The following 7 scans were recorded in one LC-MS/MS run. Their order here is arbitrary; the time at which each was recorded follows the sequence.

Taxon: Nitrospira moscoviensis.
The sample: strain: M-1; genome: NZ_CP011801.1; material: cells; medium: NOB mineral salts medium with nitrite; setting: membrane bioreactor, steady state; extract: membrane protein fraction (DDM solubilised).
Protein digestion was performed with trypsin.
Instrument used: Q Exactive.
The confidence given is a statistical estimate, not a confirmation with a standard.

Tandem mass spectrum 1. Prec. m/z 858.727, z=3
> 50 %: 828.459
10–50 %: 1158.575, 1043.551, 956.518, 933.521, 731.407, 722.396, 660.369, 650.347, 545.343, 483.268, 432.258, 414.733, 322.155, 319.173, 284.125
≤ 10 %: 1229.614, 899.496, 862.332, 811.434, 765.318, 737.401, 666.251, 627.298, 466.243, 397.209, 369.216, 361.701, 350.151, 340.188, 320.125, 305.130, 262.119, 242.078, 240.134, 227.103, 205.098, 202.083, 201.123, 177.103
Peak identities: {"y3": 319.173, "y4": 432.258, "y5": 545.343, "y6": 660.369, "y7": 731.407, "y8": 828.459, "y8(2+)": 414.733, "y9": 899.496, "y10": 956.518, "y11": 1043.551, "y12": 1158.575, "y13": 1229.614, "b2": 350.151, "b5": 666.251, "b6": 765.318, "y8-NH3": 811.434, "b7-NH3": 862.332, "a2": 322.155, "int GF-CO": 177.103, "int NS": 202.083, "int GF": 205.098, "int APA": 240.134, "int NF": 262.119, "int PAD": 284.125, "int FDG": 320.125, "int PADI": 397.209}
Peptide call: WYNSDVNFDGFADSGAPADILGSR - 99%
RT (min): 37.9

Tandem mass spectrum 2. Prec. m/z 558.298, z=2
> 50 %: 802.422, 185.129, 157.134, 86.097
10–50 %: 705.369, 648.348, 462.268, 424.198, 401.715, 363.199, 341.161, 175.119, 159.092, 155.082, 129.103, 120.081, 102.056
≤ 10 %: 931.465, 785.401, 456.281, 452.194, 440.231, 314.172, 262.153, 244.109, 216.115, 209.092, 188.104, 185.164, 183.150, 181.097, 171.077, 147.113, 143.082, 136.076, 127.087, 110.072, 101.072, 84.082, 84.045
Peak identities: {"y1": 175.119, "y2": 262.153, "y3": 363.199, "y4": 462.268, "y5": 648.348, "y6": 705.369, "y7": 802.422, "y7(2+)": 401.715, "y8": 931.465, "b2": 185.129, "b3": 314.172, "y7-NH3": 785.401, "a2": 157.134, "int PG-CO": 127.087, "int PG": 155.082, "int GW-CO": 216.115, "int GW": 244.109, "int PGW": 341.161, "int PGWV": 440.231, "imm E-H2O": 84.045, "imm L/I": 86.097, "imm E": 102.056, "imm W": 159.092}
Peptide call: ALEPGWVTSR - 99%
RT (min): 20.9

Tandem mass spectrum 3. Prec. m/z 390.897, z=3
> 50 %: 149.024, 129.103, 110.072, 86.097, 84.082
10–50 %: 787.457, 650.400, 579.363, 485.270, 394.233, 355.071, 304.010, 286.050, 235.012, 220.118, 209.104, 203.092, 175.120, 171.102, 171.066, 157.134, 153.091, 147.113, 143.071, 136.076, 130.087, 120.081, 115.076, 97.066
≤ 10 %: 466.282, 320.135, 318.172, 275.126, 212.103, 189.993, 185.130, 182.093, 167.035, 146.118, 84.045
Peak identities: {"y1": 175.120, "y3": 466.282, "y4": 579.363, "y5": 650.400, "y6": 787.457, "y6(2+)": 394.233, "b2": 185.130, "y8-NH3(2+)": 485.270, "a2": 157.134, "imm Q-NH3": 84.045, "imm K-NH3": 84.082, "imm L/I": 86.097, "imm H": 110.072, "imm Y": 136.076}
Peptide call: ALQAHALYKR - 99%
RT (min): 9.1

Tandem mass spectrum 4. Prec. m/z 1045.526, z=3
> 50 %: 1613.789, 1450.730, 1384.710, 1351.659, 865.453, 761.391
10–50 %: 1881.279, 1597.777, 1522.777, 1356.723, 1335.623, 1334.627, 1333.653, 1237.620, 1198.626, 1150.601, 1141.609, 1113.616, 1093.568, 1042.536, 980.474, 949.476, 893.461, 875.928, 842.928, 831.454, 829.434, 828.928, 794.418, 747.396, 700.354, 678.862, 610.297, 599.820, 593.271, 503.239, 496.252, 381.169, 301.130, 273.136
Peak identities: {"y4": 496.252, "y5": 610.297, "y7": 794.418, "y8": 865.453, "y9": 980.474, "y10": 1093.568, "y11": 1150.601, "y12": 1237.620, "y13": 1351.659, "y14": 1450.730, "y15": 1613.789, "y16(2+)": 875.928, "b9": 1042.536, "b10": 1141.609, "b11": 1198.626, "b11(2+)": 599.820, "b12": 1384.710, "b13(2+)": 761.391, "b14(2+)": 842.928, "b16(2+)": 949.476, "y5-NH3": 593.271, "y13-H2O": 1333.653, "y13-NH3": 1334.627, "a10": 1113.616, "a12": 1356.723, "int HY-CO": 273.136, "int HY": 301.130, "int GWH": 381.169, "y13-NH3 M+1": 1335.623}
Peptide call: (pyro)-QAVPLHREQVGWHYVNSGIDAALNGTYR - 99%
RT (min): 32.8

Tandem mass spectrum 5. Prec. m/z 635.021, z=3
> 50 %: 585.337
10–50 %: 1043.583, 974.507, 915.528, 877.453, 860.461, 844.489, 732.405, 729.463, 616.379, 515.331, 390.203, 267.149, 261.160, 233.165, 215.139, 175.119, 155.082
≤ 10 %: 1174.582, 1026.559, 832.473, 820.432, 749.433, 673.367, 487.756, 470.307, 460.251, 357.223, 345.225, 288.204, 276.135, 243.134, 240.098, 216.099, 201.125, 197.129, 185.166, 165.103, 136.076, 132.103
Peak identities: {"y1": 175.119, "y2": 288.204, "y4": 515.331, "y5": 616.379, "y6": 729.463, "y7": 844.489, "y8": 915.528, "y9": 1043.583, "b3": 357.223, "b4": 470.307, "b5": 585.337, "b6": 732.405, "b7": 860.461, "b10": 1174.582, "y9-NH3": 1026.559, "a7": 832.473, "int IT-H2O": 197.129, "int IS": 201.125, "int IT": 215.139, "int TN": 216.099, "int FQ": 276.135}
Peptide call: RISLDFQQADITNILR - 99%
RT (min): 33.6

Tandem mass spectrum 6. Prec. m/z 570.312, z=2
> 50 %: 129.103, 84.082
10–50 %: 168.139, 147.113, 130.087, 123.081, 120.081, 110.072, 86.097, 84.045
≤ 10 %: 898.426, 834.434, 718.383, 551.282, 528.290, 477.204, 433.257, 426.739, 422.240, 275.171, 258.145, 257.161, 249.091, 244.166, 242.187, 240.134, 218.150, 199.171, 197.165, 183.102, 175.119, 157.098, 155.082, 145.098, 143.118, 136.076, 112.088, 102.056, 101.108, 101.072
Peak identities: {"y1": 147.113, "y2": 275.171, "y3": 422.240, "y4": 551.282, "y7": 898.426, "b2": 242.187, "b6": 718.383, "y1-H2O": 129.103, "y1-NH3": 130.087, "y2-H2O": 257.161, "y2-NH3": 258.145, "y7-CH4SO": 834.434, "a1": 101.108, "int TM(ox)VE": 477.204, "imm E-H2O": 84.045, "imm K-NH3": 84.082, "imm L/I": 86.097, "imm Q": 101.072, "imm E": 102.056, "imm F": 120.081}
Peptide call: KITM(ox)VEFQK - 99%
RT (min): 11.2

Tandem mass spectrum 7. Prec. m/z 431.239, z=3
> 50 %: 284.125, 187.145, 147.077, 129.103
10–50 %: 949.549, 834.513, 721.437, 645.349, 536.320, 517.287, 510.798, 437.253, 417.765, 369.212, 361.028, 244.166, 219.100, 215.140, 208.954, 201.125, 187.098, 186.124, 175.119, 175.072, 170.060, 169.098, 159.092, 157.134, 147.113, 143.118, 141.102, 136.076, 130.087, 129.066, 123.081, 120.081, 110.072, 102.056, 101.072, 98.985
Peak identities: {"y1": 175.119, "y3": 437.253, "y4": 536.320, "y6": 721.437, "y7(2+)": 417.765, "y8": 949.549, "y9(2+)": 510.798, "b2": 175.072, "a2": 147.077, "int PAD": 284.125, "imm Y": 136.076}
Peptide call: SSPADIGKVYVR - 99%
RT (min): 16.8